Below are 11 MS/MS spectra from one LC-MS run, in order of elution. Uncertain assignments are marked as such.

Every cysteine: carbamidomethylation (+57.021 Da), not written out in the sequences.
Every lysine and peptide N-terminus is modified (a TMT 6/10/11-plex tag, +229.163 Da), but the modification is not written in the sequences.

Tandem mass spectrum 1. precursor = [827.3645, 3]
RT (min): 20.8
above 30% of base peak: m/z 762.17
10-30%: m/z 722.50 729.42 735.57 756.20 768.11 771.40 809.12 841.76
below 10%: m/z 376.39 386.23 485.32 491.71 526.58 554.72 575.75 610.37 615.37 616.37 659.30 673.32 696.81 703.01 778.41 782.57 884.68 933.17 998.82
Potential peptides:
1. RVS(+79.97)SSRS(+79.97)VS(+79.97)GS(+79.97)PEPAAK	0.20
2. RVSS(+79.97)SRS(+79.97)VS(+79.97)GS(+79.97)PEPAAK	0.15
3. RVS(+79.97)S(+79.97)SRSVS(+79.97)GS(+79.97)PEPAAK	0.15
4. RVS(+79.97)SS(+79.97)RSVS(+79.97)GS(+79.97)PEPAAK	0.10
5. something else	0.40
Explained peaks (first sequence):
m/z 771.40: b11-H3PO4²⁺
m/z 841.76: y6
m/z 722.50: b4-NH3
m/z 615.37: y4
m/z 659.30: b9-H3PO4²⁺
m/z 386.23: b1
m/z 485.32: b2
m/z 616.37: y4 isotope

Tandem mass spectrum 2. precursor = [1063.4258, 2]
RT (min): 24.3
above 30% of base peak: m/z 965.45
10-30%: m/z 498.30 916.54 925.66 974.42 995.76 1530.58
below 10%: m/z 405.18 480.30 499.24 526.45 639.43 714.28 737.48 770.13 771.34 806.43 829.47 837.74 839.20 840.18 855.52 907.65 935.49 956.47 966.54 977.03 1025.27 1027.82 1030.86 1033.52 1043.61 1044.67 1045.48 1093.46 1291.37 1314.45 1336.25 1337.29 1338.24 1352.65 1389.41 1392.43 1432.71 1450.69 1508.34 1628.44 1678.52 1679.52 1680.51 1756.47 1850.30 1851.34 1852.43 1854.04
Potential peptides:
1. RAS(+79.97)IS(+79.97)EPS(+79.97)DTDPEPR	0.70
2. something else	0.30
Explained peaks:
m/z 498.30: y4
m/z 1530.58: b11-H3PO4
m/z 995.76: y9-H3PO4
m/z 1033.52: b6
m/z 935.49: b6-H3PO4
m/z 1628.44: b11
m/z 1093.46: y9
m/z 714.28: y6
m/z 639.43: b4-H3PO4
m/z 1314.45: b9-H3PO4
m/z 480.30: y4-H2O
m/z 737.48: b4
m/z 499.24: y4 isotope
m/z 806.43: b5-H3PO4
m/z 526.45: b3-H3PO4
m/z 1291.37: y11-H3PO4

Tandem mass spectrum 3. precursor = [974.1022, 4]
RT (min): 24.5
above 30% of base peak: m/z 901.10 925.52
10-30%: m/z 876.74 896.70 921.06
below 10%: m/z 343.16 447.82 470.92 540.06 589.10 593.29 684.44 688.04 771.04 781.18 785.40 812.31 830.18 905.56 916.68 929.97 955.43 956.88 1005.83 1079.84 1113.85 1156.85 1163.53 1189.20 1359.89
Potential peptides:
1. LIHGEDS(+79.97)DS(+79.97)EGEEEGRGS(+79.97)S(+79.97)GCSEAGGAGHEEGR	0.30
2. LIHGEDS(+79.97)DS(+79.97)EGEEEGRGS(+79.97)SGCS(+79.97)EAGGAGHEEGR	0.20
3. LIHGEDS(+79.97)DS(+79.97)EGEEEGRGSS(+79.97)GCS(+79.97)EAGGAGHEEGR	0.15
4. LIHGEDS(+79.97)DSEGEEEGRGS(+79.97)S(+79.97)GCS(+79.97)EAGGAGHEEGR	0.10
5. something else	0.25
Explained peaks (first sequence):
m/z 901.10: y25-H2O³⁺ or y25-NH3³⁺
m/z 876.74: b6-H2O
m/z 540.06: b8-H3PO4²⁺
m/z 447.82: b6²⁺
m/z 688.04: b10-H3PO4²⁺

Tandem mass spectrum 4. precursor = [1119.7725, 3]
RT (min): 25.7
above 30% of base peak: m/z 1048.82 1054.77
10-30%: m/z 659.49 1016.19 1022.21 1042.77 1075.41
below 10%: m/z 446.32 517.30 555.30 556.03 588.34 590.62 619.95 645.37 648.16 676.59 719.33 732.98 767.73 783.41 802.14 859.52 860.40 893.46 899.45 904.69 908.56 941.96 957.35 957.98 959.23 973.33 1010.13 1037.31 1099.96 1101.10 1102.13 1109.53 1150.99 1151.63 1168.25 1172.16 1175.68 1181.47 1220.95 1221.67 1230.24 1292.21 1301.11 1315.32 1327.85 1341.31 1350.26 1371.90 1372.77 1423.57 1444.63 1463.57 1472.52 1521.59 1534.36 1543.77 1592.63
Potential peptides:
1. SEAAAPHTDAGGGLS(+79.97)S(+79.97)DEEEGTS(+79.97)SQAEAAR	0.40
2. SEAAAPHTDAGGGLS(+79.97)S(+79.97)DEEEGTSS(+79.97)QAEAAR	0.35
3. SEAAAPHTDAGGGLS(+79.97)S(+79.97)DEEEGT(+79.97)SSQAEAAR	0.20
From protein: DNA repair protein complementing XP-C cells (XPC, Q01831) | Location: 869-898
Explained peaks (first sequence):
m/z 1022.21: b18²⁺
m/z 659.49: b5
m/z 1102.13: b20-H3PO4²⁺
m/z 732.98: b14²⁺
m/z 1037.31: b19-H3PO4²⁺
m/z 555.30: b9²⁺
m/z 908.56: b17-H3PO4²⁺
m/z 588.34: b4
m/z 767.73: b15-H3PO4²⁺
m/z 676.59: b13²⁺
m/z 1109.53: b9
m/z 957.35: b17²⁺
m/z 899.45: y8
m/z 1150.99: b20²⁺
m/z 1230.24: b22²⁺
m/z 893.46: b7
m/z 1444.63: y13
m/z 645.37: y6

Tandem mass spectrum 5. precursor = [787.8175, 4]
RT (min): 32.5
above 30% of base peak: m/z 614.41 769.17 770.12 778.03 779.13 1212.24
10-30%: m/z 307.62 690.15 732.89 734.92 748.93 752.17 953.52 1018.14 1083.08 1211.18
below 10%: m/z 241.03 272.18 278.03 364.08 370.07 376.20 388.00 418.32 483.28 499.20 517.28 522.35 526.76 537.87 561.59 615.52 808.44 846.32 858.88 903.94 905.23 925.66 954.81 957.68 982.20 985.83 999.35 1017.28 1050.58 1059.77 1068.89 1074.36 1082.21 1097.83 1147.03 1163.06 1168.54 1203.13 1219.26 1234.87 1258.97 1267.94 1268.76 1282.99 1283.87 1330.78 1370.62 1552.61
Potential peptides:
1. S(+79.97)QT(+79.97)TTERDS(+79.97)DTDVEEEELPVENR	0.10
2. S(+79.97)QTT(+79.97)TERDS(+79.97)DTDVEEEELPVENR	0.10
3. SQT(+79.97)T(+79.97)TERDS(+79.97)DTDVEEEELPVENR	0.10
4. S(+79.97)QT(+79.97)TTERDSDT(+79.97)DVEEEELPVENR	0.05
5. something else	0.65
Explained peaks (first sequence):
m/z 614.41: y5
m/z 748.93: y19-H3PO4³⁺
m/z 953.52: b13²⁺
m/z 1018.14: b14²⁺
m/z 1211.18: b17²⁺
m/z 307.62: y5²⁺
m/z 1267.94: b18²⁺ or b19-H3PO4²⁺
m/z 1147.03: b16²⁺
m/z 615.52: y5 isotope
m/z 846.32: b11²⁺
m/z 903.94: b12²⁺
m/z 418.32: y3
m/z 517.28: y4
m/z 1097.83: b16-H3PO4²⁺
m/z 272.18: y2-NH3
m/z 499.20: y4-H2O
m/z 1219.26: b18-H3PO4²⁺

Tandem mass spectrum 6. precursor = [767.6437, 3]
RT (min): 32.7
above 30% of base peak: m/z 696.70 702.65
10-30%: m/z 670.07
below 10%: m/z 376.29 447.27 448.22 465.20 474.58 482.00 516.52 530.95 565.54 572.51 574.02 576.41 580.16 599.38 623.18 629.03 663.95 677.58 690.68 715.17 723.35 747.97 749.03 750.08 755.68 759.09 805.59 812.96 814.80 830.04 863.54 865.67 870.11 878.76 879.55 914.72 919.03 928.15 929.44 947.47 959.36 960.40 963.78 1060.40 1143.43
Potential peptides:
1. YS(+79.97)HSYLS(+79.97)DS(+79.97)DTEAK	0.25
2. Y(+79.97)SHSYLS(+79.97)DS(+79.97)DTEAK	0.15
3. YSHS(+79.97)YLS(+79.97)DS(+79.97)DTEAK	0.10
4. YS(+79.97)HSYLS(+79.97)DSDT(+79.97)EAK	0.10
5. something else	0.40
Explained peaks (first sequence):
m/z 447.27: y2
m/z 677.58: y4
m/z 623.18: b8-H3PO4²⁺
m/z 576.41: y3
m/z 376.29: y1
m/z 530.95: b6²⁺
m/z 629.03: y9-H3PO4²⁺
m/z 928.15: b12²⁺
m/z 914.72: b13-H3PO4²⁺
m/z 814.80: b11-H3PO4²⁺
m/z 565.54: b7-H3PO4²⁺
m/z 812.96: b10²⁺
m/z 448.22: y2 isotope
m/z 947.47: b5
m/z 1060.40: b6
m/z 878.76: b12-H3PO4²⁺
m/z 599.38: b3-H3PO4
m/z 1143.43: y8-H3PO4

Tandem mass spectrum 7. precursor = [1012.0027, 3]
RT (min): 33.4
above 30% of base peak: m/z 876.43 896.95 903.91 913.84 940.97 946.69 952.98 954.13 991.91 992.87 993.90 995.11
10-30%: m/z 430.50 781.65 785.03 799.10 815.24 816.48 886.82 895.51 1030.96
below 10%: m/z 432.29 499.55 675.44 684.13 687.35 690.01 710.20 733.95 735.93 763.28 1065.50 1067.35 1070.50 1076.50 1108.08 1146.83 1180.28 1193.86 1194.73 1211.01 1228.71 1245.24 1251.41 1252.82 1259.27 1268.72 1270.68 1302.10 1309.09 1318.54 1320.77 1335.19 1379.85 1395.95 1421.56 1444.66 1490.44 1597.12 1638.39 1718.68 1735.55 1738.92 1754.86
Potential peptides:
1. EAS(+79.97)PSNS(+79.97)CQDS(+79.97)TDT(+79.97)ESNNEEQR	0.25
2. EAS(+79.97)PSNS(+79.97)CQDS(+79.97)T(+79.97)DTESNNEEQR	0.25
3. EAS(+79.97)PSNS(+79.97)CQDST(+79.97)DT(+79.97)ESNNEEQR	0.15
4. something else	0.35
Explained peaks (first sequence):
m/z 876.43: y7
m/z 895.51: b6
m/z 1030.96: b15-H3PO4²⁺
m/z 781.65: b5
m/z 430.50: b2
m/z 1228.71: b18-H2O²⁺
m/z 432.29: y3
m/z 1302.10: b19²⁺
m/z 675.44: y5
m/z 1070.50: y16²⁺
m/z 499.55: b3-H3PO4
m/z 1421.56: b21-H2O²⁺

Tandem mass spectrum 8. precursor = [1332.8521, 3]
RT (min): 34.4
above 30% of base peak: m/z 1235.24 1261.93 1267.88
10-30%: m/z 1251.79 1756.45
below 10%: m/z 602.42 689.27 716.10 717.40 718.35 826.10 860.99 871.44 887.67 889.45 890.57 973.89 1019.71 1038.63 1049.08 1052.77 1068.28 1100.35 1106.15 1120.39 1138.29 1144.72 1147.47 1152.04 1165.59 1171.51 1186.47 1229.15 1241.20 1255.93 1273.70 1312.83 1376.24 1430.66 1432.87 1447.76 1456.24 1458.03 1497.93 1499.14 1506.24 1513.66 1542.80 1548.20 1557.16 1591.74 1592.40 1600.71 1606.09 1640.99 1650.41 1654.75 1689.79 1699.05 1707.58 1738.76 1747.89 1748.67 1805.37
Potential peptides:
1. TRDDGDEEGLLT(+79.97)HS(+79.97)EEELEHSQDT(+79.97)DADDGALQ	0.55
2. TRDDGDEEGLLT(+79.97)HS(+79.97)EEELEHS(+79.97)QDTDADDGALQ	0.40
From protein: RNA-binding protein Raly (RALY, Q9UKM9) | Location: 275-306
Explained peaks (first sequence):
m/z 1235.24: y21-H3PO4²⁺
m/z 1251.79: b31-H3PO4³⁺
m/z 1756.45: b28-H3PO4²⁺
m/z 1171.51: b28-H3PO4³⁺
m/z 717.40: b4
m/z 889.45: b6
m/z 1699.05: b27-H3PO4²⁺
m/z 1805.37: b28²⁺
m/z 1591.74: y28-H3PO4²⁺
m/z 826.10: b13-H3PO4²⁺
m/z 1747.89: b27²⁺
m/z 1147.47: b8
m/z 1186.47: b9-H2O
m/z 1144.72: y20-H3PO4²⁺
m/z 1152.04: b17²⁺
m/z 1100.35: y10
m/z 602.42: b3
m/z 1654.75: b25²⁺
m/z 689.27: y7
m/z 716.10: b11²⁺
m/z 1038.63: b16-H3PO4²⁺
m/z 973.89: b15-H3PO4²⁺
m/z 890.57: b6 isotope
m/z 718.35: b4 isotope

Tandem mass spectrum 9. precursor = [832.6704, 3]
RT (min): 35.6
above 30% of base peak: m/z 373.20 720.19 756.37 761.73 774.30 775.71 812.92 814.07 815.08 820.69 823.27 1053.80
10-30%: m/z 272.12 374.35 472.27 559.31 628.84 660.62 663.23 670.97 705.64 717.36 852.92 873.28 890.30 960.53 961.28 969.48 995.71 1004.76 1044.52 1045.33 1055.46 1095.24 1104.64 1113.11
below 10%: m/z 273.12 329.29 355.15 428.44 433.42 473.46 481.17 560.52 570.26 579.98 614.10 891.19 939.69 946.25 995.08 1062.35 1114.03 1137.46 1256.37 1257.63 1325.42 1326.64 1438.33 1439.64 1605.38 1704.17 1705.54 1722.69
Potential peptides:
1. T(+79.97)SSTCS(+79.97)NES(+79.97)LSVGGTSVTPR	0.15
2. TS(+79.97)STCS(+79.97)NES(+79.97)LSVGGTSVTPR	0.10
3. T(+79.97)S(+79.97)STCSNES(+79.97)LSVGGTSVTPR	0.10
4. T(+79.97)SS(+79.97)TCSNES(+79.97)LSVGGTSVTPR	0.10
5. something else	0.55
Explained peaks (first sequence):
m/z 774.30: y8
m/z 720.19: b10-H3PO4²⁺
m/z 373.20: y3
m/z 756.37: y8-H2O
m/z 717.36: y7
m/z 969.48: b15²⁺
m/z 852.92: b12-H2O²⁺
m/z 1113.11: b18²⁺
m/z 559.31: y5
m/z 628.84: b8²⁺
m/z 960.53: y10
m/z 272.12: y2
m/z 663.23: b9-H3PO4²⁺
m/z 472.27: y4
m/z 890.30: b13²⁺
m/z 374.35: y3 isotope
m/z 1062.35: b17²⁺
m/z 1325.42: b9-H3PO4
m/z 1705.54: b12-NH3
m/z 1256.37: b8
m/z 355.15: y3-H2O
m/z 1722.69: b12

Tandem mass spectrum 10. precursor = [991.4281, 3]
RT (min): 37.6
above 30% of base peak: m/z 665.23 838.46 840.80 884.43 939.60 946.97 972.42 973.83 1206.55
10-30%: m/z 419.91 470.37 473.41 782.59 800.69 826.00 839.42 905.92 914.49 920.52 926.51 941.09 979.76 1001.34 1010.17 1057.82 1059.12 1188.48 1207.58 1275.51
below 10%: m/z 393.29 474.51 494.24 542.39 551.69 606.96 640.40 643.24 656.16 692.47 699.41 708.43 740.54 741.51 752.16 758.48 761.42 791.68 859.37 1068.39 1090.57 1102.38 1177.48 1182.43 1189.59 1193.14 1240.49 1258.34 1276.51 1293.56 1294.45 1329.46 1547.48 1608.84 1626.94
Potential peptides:
1. YTPTS(+79.97)PSYSPS(+79.97)SPEYTPTS(+79.97)PK	0.85
2. YTPTS(+79.97)PSYSPSS(+79.97)PEYTPT(+79.97)SPK	0.10
Precursor error: +0.0 ppm | Cleavages seen: 13 of 20 | From protein: DNA-directed RNA polymerase II subunit RPB1 (POLR2A, P24928) | Location: 1839-1859 | Residues the ladder does not order: P3-T4, P6-Y8, P10-S11, P13-Y15, P20-K21
Explained peaks (first sequence):
m/z 840.80: y12²⁺
m/z 939.60: y6
m/z 838.46: y5
m/z 665.23: y9²⁺
m/z 1206.55: b8
m/z 473.41: y2
m/z 1275.51: b9-H2O
m/z 1207.58: b8 isotope
m/z 1188.48: b8-H2O
m/z 419.91: y5²⁺
m/z 470.37: y6²⁺
m/z 839.42: y5 isotope
m/z 1059.12: b16-H2O²⁺
m/z 1057.82: y16²⁺
m/z 859.37: b5
m/z 1189.59: b8-H2O isotope
m/z 1293.56: b9
m/z 1276.51: b9-H2O isotope
m/z 791.68: y12-H3PO4²⁺ or y11²⁺
m/z 494.24: b2
m/z 761.42: b5-H3PO4
m/z 1294.45: b9 isotope
m/z 741.51: y4
m/z 699.41: y10-H2O²⁺
m/z 692.47: b4
m/z 740.54: y5-H3PO4
m/z 640.40: y3
m/z 474.51: y2 isotope
m/z 708.43: y10²⁺
m/z 542.39: y3-H3PO4
m/z 393.29: b1
m/z 643.24: y4-H3PO4

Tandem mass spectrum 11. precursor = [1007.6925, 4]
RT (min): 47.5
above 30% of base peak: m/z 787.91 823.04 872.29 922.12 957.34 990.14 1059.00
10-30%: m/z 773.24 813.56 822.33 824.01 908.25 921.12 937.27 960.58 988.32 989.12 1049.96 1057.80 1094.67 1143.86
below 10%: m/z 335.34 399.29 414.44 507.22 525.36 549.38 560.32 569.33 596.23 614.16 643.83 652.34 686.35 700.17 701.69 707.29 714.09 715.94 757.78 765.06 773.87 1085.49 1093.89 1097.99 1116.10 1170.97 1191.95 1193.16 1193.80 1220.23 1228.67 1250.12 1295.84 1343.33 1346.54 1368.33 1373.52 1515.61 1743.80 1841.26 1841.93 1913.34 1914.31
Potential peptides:
1. LAS(+79.97)PSGS(+79.97)TSS(+79.97)GLEVVAPEGTSAPGGGPGTLDDSATICR	0.25
2. LAS(+79.97)PS(+79.97)GSTSS(+79.97)GLEVVAPEGTSAPGGGPGTLDDSATICR	0.20
3. LAS(+79.97)PS(+79.97)GS(+79.97)TSSGLEVVAPEGTSAPGGGPGTLDDSATICR	0.20
4. LASPS(+79.97)GS(+79.97)TS(+79.97)SGLEVVAPEGTSAPGGGPGTLDDSATICR	0.05
5. something else	0.30
Explained peaks (first sequence):
m/z 957.34: b16²⁺
m/z 872.29: b14²⁺ or b15-H3PO4²⁺
m/z 823.04: y17²⁺
m/z 1143.86: y24²⁺ or b21-H3PO4²⁺
m/z 937.27: y8
m/z 989.12: b7
m/z 822.33: y7 or b6
m/z 773.24: b13-H3PO4²⁺
m/z 1093.89: y23²⁺
m/z 1193.16: y25²⁺
m/z 549.38: y4
m/z 707.29: y6
m/z 1743.80: b15-H3PO4

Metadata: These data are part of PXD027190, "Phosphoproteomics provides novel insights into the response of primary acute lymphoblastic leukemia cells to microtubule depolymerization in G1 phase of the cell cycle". The sample derives from Homo sapiens. Sample conditions: strain: ALL-5 primary acute lymphoblastic leukemia cells; material: cells (G1 phase, elutriated); health: acute lymphoblastic leukemia; medium: Iscove's Modified Dulbecco's Medium with supplements; extract: phosphopeptide enriched (TiO2 and Fe-NTA). Proteolytic enzyme: trypsin. MS/MS acquired on Orbitrap Fusion Lumos. The fragment scans are low resolution (about ±0.5 m/z).